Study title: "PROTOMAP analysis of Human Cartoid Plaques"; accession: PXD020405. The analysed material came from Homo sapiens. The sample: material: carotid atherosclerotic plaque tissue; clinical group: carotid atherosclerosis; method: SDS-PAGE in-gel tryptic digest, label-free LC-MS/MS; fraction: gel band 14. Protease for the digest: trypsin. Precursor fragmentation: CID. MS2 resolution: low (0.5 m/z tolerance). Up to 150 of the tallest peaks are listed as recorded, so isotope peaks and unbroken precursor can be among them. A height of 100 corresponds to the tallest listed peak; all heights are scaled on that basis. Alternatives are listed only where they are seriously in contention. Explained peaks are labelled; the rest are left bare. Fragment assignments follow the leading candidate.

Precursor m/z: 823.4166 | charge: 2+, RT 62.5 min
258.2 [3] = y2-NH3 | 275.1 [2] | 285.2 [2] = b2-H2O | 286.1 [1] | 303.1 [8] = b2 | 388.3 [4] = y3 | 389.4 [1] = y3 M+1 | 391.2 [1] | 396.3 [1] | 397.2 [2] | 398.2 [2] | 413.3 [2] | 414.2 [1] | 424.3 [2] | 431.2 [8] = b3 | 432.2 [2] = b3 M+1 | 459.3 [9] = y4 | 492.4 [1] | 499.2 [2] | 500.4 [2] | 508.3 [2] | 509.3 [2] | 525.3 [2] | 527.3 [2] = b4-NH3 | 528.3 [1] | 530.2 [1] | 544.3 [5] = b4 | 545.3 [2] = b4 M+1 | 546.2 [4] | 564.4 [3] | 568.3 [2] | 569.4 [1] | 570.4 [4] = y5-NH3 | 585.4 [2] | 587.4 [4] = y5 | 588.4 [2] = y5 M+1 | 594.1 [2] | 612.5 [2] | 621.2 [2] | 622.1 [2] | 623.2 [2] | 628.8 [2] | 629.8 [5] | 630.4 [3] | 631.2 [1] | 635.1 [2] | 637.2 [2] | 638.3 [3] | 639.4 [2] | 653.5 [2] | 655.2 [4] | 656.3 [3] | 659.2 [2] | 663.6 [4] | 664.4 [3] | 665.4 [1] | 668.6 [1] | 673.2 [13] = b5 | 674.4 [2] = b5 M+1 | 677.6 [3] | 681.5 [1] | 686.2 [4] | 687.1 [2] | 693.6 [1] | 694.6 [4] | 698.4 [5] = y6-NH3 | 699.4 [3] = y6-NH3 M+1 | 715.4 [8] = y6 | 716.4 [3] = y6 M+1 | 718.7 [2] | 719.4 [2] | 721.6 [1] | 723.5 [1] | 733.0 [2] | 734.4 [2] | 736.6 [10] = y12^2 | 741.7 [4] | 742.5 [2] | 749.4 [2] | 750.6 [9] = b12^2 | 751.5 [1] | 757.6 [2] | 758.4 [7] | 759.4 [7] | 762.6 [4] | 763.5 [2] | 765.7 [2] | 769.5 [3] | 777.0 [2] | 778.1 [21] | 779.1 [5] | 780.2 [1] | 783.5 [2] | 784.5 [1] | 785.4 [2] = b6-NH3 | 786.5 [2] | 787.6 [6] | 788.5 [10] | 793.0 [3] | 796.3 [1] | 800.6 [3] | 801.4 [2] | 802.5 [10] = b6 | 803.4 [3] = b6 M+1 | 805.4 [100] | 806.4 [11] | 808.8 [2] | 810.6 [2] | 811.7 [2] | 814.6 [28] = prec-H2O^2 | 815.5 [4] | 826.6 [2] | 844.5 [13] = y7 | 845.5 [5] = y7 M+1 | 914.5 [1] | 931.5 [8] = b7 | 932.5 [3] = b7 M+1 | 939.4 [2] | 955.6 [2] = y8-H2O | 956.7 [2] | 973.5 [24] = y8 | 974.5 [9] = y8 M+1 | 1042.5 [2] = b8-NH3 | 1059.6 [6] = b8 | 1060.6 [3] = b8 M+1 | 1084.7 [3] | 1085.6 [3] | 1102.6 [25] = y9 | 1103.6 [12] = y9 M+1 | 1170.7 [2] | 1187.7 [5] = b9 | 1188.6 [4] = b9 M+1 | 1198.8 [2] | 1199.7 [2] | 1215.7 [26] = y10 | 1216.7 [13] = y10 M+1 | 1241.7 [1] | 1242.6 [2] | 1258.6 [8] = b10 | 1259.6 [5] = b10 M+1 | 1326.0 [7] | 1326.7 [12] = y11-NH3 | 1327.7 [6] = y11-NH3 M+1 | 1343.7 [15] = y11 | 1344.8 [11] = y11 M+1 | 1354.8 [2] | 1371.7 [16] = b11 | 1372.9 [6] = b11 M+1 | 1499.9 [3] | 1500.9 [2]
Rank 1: C[Propionamide]KQLEEEQQALQK
Probability: 0.85
Other possibilities: other - 0.15
Bonds covered: 12 of 12
Taxon: Homo sapiens